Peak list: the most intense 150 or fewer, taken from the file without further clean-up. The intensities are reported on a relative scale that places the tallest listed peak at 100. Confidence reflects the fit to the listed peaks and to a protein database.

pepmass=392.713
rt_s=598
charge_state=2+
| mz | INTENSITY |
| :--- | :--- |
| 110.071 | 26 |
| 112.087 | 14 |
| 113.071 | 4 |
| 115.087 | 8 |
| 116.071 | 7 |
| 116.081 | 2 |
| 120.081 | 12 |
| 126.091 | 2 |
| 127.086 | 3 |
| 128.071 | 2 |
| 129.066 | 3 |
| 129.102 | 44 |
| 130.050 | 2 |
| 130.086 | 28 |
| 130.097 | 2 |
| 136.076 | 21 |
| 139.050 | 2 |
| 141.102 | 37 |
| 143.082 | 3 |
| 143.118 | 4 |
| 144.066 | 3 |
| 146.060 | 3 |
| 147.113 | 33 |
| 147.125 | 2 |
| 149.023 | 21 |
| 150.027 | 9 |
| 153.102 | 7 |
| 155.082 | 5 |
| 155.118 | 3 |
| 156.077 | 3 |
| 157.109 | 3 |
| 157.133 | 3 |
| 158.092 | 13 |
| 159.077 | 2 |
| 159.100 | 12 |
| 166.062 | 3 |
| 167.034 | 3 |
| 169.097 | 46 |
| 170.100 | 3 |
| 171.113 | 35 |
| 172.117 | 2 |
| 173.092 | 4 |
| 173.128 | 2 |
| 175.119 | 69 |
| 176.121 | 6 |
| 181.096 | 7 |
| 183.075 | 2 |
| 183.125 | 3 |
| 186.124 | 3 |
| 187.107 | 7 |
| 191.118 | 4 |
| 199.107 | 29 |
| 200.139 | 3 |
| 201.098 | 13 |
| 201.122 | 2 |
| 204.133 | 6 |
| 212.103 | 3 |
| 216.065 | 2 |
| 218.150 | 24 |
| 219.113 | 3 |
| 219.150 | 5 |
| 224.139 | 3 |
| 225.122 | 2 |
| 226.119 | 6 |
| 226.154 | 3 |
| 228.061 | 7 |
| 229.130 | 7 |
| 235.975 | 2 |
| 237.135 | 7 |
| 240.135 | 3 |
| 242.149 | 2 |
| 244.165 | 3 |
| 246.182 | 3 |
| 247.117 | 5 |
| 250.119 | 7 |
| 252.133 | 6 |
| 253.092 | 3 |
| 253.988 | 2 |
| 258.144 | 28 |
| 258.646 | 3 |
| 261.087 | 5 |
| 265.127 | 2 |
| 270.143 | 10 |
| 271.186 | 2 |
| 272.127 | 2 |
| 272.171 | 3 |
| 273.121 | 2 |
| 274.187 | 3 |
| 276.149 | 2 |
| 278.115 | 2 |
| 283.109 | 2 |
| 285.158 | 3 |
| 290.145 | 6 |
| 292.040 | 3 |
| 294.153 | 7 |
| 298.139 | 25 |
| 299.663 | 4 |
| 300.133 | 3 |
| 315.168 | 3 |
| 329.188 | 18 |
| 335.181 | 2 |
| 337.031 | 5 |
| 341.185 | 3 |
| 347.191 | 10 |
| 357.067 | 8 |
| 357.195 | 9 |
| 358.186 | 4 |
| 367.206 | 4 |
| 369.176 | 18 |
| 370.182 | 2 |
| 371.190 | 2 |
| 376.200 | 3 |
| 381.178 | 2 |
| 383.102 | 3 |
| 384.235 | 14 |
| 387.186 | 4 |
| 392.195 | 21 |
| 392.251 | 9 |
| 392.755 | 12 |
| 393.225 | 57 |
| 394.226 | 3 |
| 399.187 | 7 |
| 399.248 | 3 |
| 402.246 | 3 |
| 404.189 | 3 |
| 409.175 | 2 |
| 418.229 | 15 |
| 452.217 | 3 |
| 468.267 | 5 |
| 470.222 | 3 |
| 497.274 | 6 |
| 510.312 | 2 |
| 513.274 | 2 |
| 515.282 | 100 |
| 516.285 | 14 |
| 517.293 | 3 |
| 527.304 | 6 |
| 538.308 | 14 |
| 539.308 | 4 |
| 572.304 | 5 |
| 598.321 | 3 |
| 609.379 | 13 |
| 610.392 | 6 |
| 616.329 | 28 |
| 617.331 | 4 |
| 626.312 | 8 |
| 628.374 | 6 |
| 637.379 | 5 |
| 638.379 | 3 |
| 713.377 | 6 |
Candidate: APTPAEAK, 0.99
Modified residues: none | Theoretical neutral mass: 783.4127 Da | Intensity explained: 40% | Bonds covered: 7 of 7 | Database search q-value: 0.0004 | Neutral mass: 783.411 Da | Stretches of unproven order: none
Peak identities: {"129.10": "y1-H2O", "130.09": "y1-NH3", "141.10": "a2", "147.11": "y1", "169.10": "b2", "170.10": "b2 iso1", "200.14": "y2-H2O", "201.12": "y2-NH3", "218.15": "y2", "242.15": "a3", "252.13": "b3-H2O", "258.14": "y5++", "258.65": "y5++ iso1", "270.14": "b3", "298.14": "int(PAE)", "299.66": "y6-H2O++", "347.19": "y3", "357.20": "y7++", "369.18": "int(PAEA)", "370.18": "int(PAEA) iso1", "399.19": "int(TPAE)", "418.23": "y4", "497.27": "y5-H2O", "515.28": "y5", "516.29": "y5 iso1", "517.29": "y5 iso2", "598.32": "y6-H2O", "616.33": "y6", "617.33": "y6 iso1", "713.38": "y7"}

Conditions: Proteins were proteolysed with trypsin. Instrument = Q Exactive; fragmentation = HCD.